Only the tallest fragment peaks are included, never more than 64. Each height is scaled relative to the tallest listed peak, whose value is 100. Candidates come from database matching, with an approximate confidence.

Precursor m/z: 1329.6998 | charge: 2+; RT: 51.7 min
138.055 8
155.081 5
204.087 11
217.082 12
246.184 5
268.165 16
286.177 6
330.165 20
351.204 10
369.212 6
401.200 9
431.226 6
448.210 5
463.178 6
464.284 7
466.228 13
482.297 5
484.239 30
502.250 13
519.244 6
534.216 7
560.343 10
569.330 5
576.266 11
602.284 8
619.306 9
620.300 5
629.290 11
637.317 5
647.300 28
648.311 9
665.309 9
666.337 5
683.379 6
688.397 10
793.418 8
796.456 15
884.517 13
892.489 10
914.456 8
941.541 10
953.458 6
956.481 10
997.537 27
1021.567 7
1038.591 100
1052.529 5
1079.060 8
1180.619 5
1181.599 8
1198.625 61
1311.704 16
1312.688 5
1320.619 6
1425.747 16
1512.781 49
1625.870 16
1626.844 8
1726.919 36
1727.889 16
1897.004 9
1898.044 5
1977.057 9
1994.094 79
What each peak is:
y2+ 246.18
y5+ 560.34
y6+ 688.40
y8+ 884.52
y9+ 941.54
y10+ 1038.59
y11+ 1198.63
y12+ 1311.70
y13+ 1425.75
y14+ 1512.78
y15+ 1625.87
y16+ 1726.92
y18+ 1897.00
y19++ 997.54
y20++ 1079.06
b2+ 217.08
b3+ 330.17
b4+ 401.20
b5+ 502.25
b6+ 665.31
y10-NH3+ 1021.57
y11-H2O+ 1180.62
y11-NH3+ 1181.60
y19-NH3+ 1977.06
b5-H2O+ 484.24
b6-H2O+ 647.30
b9-H2O+ 914.46
a6+ 637.32
int PG 155.08
int PGI 268.17
int LAT 286.18
int PGPV 351.20
int PGIT 369.21
int YPGI 431.23
int PGITI 482.30
int PGITIS 569.33
Interpretation: SELATYPGITISNIC[Carbamidomethyl]PGPVQSNIVK
P(correct): 99%
Could also be: nothing close
Chemical formula: C117H192N30O38S; Explained intensity: 67%; Cleavages seen: 18 of 24; From protein: Dehydrogenase/reductase 7 (DHRS7, A0AAA9SJP4); Protein positions: 219-243; Organism: Bos taurus; Precursor neutral mass: 2657.385 Da

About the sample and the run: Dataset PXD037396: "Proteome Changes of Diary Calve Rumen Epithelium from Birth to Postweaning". Biological source: Bos taurus. The study follows how the rumen epithelium of dairy calves changes in protein make-up from birth to after weaning. Male Holstein calves were sampled at day 0, 30, 60 and 90 of age, five per age. Their rumen epithelium was profiled by label-free shotgun proteomics. The sample: strain: Holstein; material: rumen epithelium. Proteolysis: trypsin. The peptide ions were fragmented by HCD; the mass spectrometer was Q Exactive HF.